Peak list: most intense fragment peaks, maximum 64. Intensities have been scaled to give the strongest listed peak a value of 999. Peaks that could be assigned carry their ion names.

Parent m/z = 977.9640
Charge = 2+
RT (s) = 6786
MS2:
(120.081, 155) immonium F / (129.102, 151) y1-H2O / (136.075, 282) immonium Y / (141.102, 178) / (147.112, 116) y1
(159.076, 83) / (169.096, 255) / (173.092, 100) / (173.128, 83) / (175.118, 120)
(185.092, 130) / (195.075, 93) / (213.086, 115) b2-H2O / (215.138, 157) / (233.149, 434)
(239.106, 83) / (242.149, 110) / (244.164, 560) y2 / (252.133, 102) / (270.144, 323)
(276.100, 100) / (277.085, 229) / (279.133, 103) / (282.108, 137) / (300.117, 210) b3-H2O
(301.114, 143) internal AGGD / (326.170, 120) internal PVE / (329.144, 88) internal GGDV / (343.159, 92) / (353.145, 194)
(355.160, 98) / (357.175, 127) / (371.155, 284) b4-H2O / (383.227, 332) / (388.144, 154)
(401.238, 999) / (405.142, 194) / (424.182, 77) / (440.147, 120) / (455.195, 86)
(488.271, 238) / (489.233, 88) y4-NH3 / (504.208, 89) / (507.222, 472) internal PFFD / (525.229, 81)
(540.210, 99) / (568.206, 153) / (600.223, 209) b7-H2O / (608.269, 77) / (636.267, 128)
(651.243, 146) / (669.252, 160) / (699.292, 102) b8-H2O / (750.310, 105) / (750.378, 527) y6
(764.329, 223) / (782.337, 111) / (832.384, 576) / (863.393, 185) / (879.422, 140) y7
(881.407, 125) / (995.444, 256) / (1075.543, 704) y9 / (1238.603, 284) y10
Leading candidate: ETSAGGDVYPVEPFFDPK - fairly high, 90%
Modified residues: none
Formula: C90H127N19O30
Calculated mass: 1953.8996 Da
Error: +7.1 ppm
Matched intensity: 37%
Cleavages seen: 6 of 17
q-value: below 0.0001

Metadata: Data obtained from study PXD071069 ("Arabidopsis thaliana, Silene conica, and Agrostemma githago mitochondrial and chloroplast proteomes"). The sample: organism: Arabidopsis thaliana; strain: Col-0; material: purified chloroplasts from rosette leaves; time: about 9 weeks after sowing; medium: potting mix, short day (10 h light); extract: PreOmics iST lysis, S-trap tryptic digest. Cleaved with trypsin. Setup: Q Exactive HF, HCD.